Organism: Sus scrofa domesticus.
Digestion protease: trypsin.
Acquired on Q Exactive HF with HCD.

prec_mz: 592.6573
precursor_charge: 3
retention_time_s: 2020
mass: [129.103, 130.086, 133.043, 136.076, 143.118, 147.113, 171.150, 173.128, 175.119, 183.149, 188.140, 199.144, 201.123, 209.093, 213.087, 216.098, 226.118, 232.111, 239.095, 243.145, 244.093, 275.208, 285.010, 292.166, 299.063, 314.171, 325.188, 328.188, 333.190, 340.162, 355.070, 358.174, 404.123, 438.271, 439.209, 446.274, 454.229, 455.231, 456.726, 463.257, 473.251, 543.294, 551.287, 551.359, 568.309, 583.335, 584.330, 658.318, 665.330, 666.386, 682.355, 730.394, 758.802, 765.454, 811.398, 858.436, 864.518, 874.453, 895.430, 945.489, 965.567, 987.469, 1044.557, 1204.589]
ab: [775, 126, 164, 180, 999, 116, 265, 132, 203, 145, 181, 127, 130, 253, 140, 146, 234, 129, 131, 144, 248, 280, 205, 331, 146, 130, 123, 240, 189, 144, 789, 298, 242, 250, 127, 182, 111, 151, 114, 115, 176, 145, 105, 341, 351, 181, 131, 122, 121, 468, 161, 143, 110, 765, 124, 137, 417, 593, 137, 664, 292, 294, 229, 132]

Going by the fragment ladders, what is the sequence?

At charge 3+, a precursor m/z of 592.6573 gives a neutral mass of 1774.950 Da.

y ladder (C-terminus first), start = water + proton (19.018):
y1 147.113: +128.095 = K
y2 275.208: +128.095 = K
y3 438.271: +163.063 = Y
y4 551.359: +113.088 = L/I
y5 666.386: +115.027 = D
y6 765.454: +99.068 = V
y7 864.518: +99.064 = V
y8 965.567: +101.049 = T
The last y ion falls 810.39 short of MH+, which corresponds to a gap, left open

b ladder as read from the N-terminus, with a proton (1.007) as the base:
b2 243.145: +242.138 = a gap that could be E + L/I, or K + N
b3 358.174: +115.029 = D
b4 455.231: +97.057 = P
b5 568.309: +113.078 = L/I
b6 682.355: +114.046 = N
b7 811.398: +129.043 = E

Putting the steps together: [242.138]DPLNETVVDLYKK. This is not a full sequence. Read L as L or I.

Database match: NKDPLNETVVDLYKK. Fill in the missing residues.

- NK: calculated 242.138, observed 242.138
The peptide's calculated mass is 1774.947 Da.

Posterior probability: 0.99
Marked peaks: 147.113 = y1 | 275.208 = y2 | 438.271 = y3 | 551.359 = y4 | 666.386 = y5 | 765.454 = y6 | 864.518 = y7 | 965.567 = y8 | 243.145 = b2 | 358.174 = b3 | 455.231 = b4 | 568.309 = b5 | 682.355 = b6 | 811.398 = b7 | 456.726 = b8^2 | 129.103 = y1-H2O | 130.086 = y1-NH3 | 226.118 = b2-NH3 | 340.162 = b3-H2O | 551.287 = b5-NH3 | 665.330 = b6-NH3 | 895.430 = b8-NH3 | 314.171 = int. VVD | 325.188 = int. PLN | 454.229 = int. PLNE | 136.076 = imm(Y)
Probably mixed in: VVESLDVGPDR, 2+, precursor 593.31. Ions: 175.119 = y1 | 199.144 = b2 | 328.188 = b3 | 543.294 = y5 | 658.318 = y6 | 858.436 = y8